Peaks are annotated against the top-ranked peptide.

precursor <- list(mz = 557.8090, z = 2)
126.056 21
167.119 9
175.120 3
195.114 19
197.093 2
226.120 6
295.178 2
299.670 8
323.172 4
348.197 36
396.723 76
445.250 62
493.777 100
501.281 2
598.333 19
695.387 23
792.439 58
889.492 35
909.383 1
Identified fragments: [(175.120, "y1+"), (501.281, "y5+"), (598.333, "y6+"), (299.670, "y6++"), (695.387, "y7+"), (348.197, "y7++"), (792.439, "y8+"), (396.723, "y8++"), (889.492, "y9+"), (445.250, "y9++"), (493.777, "y10++"), (226.120, "b3+"), (323.172, "b4+"), (295.178, "a4+"), (167.119, "internal-PP-CO"), (195.114, "internal-PP")]
Match: GAPPPPPSAPAR - 99%
Mods: none
Chemical formula: C50H79N15O14
Calculated monoisotopic mass: 1113.5931 Da
Mass error: +9.3 ppm
Matched intensity: 95%
Bonds covered: 7 of 11
Protein: BLOC-1-related complex subunit 6 (BORCS6, Q96GS4)
Taxon: Homo sapiens
Measured neutral mass: 1113.603 Da
Residues whose order the peaks leave open: G1-A2, S8-A11

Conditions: The sample under study is from Homo sapiens. Precursors were fragmented using HCD.